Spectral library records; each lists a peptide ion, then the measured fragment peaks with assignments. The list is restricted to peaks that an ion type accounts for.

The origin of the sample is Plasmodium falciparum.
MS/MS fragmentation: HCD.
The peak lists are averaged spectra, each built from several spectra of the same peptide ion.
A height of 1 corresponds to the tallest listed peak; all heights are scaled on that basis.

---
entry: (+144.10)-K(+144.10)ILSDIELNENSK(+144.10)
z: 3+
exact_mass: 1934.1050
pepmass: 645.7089
peak_list:
  - [145.1086, 0.14, "intact tag"]
  - [183.1131, 0.02, "internal-LS-H2O"]
  - [201.1233, 0.02, "internal-LS"]
  - [209.1563, 0.04, "b1 2+"]
  - [243.1342, 0.02, "internal-IE"]
  - [265.6985, 0.04, "b2 2+"]
  - [291.2150, 0.38, "y1"]
  - [322.2412, 0.07, "b3 2+"]
  - [356.7519, 0.03, "b4-H2O 2+"]
  - [365.7569, 0.05, "b4 2+"]
  - [378.2473, 0.35, "y2"]
  - [414.2647, 0.06, "b5-H2O 2+"]
  - [417.3067, 0.04, "b1"]
  - [423.2707, 1.00, "b5 2+"]
  - [475.2634, 0.04, "y3-NH3"]
  - [479.8129, 0.12, "b6 2+"]
  - [530.3892, 0.04, "b2"]
  - [544.3343, 0.43, "b7 2+"]
  - [600.8753, 0.11, "b8 2+"]
  - [603.3229, 0.06, "y4-H2O"]
  - [604.3125, 0.05, "y4-NH3"]
  - [621.3331, 0.14, "y4"]
  - [643.4751, 0.04, "b3"]
  - [657.8972, 0.05, "b9 2+"]
  - [718.3488, 0.06, "y5-NH3"]
  - [735.3764, 0.21, "y5"]
  - [845.5347, 0.19, "b5"]
  - [848.4599, 0.09, "y6"]
  - [958.6187, 0.05, "b6"]
  - [1087.6613, 0.08, "b7"]
Reliability: very strong, 99%

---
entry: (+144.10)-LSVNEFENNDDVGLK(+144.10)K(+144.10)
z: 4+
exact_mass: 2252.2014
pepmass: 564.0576
peak_list:
  - [145.1091, 0.56, "intact tag"]
  - [226.0834, 0.14, "internal-NE-H2O"]
  - [230.0783, 0.09, "internal-ND"]
  - [230.1993, 0.11, "a1"]
  - [244.0940, 0.10, "internal-NE"]
  - [249.1247, 0.12, "internal-EF-CO"]
  - [258.1946, 0.21, "b1"]
  - [277.1198, 0.09, "internal-EF"]
  - [282.2110, 0.22, "y2 2+"]
  - [291.2166, 1.00, "y1"]
  - [327.2173, 0.09, "b2-H2O"]
  - [338.7534, 0.11, "y3 2+"]
  - [345.2274, 0.34, "b2"]
  - [367.2646, 0.67, "y4 2+"]
  - [416.3010, 0.21, "a3"]
  - [416.7995, 0.93, "y5 2+"]
  - [426.2860, 0.16, "b3-H2O"]
  - [444.2968, 0.42, "b3"]
  - [474.3135, 0.40, "y6 2+"]
  - [531.8275, 0.19, "y7 2+"]
  - [558.3409, 0.63, "b4"]
  - [588.8495, 0.15, "y8 2+"]
  - [637.3573, 0.11, "y9-NH3 2+"]
  - [645.8710, 0.16, "y9 2+"]
  - [659.3896, 0.10, "a5"]
  - [687.3842, 0.60, "b5"]
  - [701.3875, 0.07, "y10-H2O 2+"]
  - [701.8824, 0.10, "y10-NH3 2+"]
  - [733.5228, 0.27, "y4"]
Reliability: very strong, 99%

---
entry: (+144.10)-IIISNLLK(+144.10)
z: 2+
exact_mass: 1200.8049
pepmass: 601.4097
peak_list:
  - [145.1087, 0.25, "intact tag"]
  - [258.1929, 0.07, "b1"]
  - [274.1880, 0.06, "y1-NH3"]
  - [291.2151, 1.00, "y1"]
  - [371.2782, 0.07, "b2"]
  - [404.2992, 0.62, "y2"]
  - [484.3607, 0.08, "b3"]
  - [517.3840, 0.10, "y3"]
  - [592.8978, 0.06, "precursor-NH3 2+"]
  - [631.4240, 0.08, "y4"]
  - [718.4590, 0.25, "y5"]
  - [798.5207, 0.06, "b6"]
  - [831.5430, 0.18, "y6"]
  - [944.6273, 0.15, "y7"]
Reliability: very strong, 99%